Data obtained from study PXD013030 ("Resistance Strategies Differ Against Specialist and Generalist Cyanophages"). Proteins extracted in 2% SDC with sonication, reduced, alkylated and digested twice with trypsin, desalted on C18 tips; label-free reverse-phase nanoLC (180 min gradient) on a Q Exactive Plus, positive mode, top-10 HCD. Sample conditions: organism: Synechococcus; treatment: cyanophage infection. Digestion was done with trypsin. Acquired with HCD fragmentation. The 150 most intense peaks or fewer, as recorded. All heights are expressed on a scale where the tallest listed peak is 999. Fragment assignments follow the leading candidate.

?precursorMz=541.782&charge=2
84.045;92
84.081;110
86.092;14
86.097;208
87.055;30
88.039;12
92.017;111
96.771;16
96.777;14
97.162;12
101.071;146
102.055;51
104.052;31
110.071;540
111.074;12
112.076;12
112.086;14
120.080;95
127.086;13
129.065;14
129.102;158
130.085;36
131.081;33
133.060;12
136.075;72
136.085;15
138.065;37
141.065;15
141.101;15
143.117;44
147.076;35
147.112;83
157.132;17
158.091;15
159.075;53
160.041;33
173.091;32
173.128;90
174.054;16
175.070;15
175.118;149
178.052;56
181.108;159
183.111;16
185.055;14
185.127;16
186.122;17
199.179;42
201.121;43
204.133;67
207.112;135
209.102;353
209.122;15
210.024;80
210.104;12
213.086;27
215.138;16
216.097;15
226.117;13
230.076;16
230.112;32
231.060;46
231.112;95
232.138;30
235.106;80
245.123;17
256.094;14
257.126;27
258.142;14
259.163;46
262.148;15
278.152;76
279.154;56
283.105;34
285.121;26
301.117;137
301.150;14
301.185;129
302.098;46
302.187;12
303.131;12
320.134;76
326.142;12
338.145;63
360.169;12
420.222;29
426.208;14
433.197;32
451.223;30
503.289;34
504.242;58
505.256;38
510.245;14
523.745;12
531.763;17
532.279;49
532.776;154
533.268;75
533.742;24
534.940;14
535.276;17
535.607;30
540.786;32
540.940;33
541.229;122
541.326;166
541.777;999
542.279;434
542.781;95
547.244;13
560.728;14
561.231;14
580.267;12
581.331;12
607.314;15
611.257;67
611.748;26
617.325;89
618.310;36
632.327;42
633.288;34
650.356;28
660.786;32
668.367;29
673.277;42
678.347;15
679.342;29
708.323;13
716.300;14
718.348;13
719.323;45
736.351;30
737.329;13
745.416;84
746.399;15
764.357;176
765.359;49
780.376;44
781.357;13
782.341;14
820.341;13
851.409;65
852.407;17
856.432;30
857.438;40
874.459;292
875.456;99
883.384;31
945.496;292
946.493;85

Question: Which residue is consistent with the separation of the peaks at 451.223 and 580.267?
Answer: Taking the difference yields 129.044, in agreement with glutamate (E), residue mass 129.043.

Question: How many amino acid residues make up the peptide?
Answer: The peptide is 9 residues long.

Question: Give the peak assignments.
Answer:
175.118: y1 +R
262.148: y2 +S
503.289: y4 +QI
632.327: y5 +E
745.416: y6 +L
874.459: y7 +E
945.496: y8 +A
209.102: b2 +HA
338.145: b3 +E
451.223: b4 +L
226.117: b4 2+
580.267: b5 +E
708.323: b6 +Q
158.091: y1-NH3
245.123: y2-NH3
857.438: y7-NH3
320.134: b3-H2O
181.108: a2
532.776: p-H2O 2+
533.268: p-NH3 2+
541.777: p 2+
84.045: imm. E-H2O
86.097: imm. L/I
101.071: imm. Q
102.055: imm. E
110.071: imm. H
112.086: imm. R-NH3
111.074: imm. H iso1
210.104: b2 iso1
542.279: p 2+ iso1
542.781: p 2+ iso2
875.456: y7 iso1
946.493: y8 iso1

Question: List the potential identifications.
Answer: HAELEQISR
Certainty: 99%

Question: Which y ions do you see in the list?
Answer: y1, y2, y4, y5, y6, y7 and y8.

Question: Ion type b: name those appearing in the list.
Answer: b2, b3, b4, b5 and b6.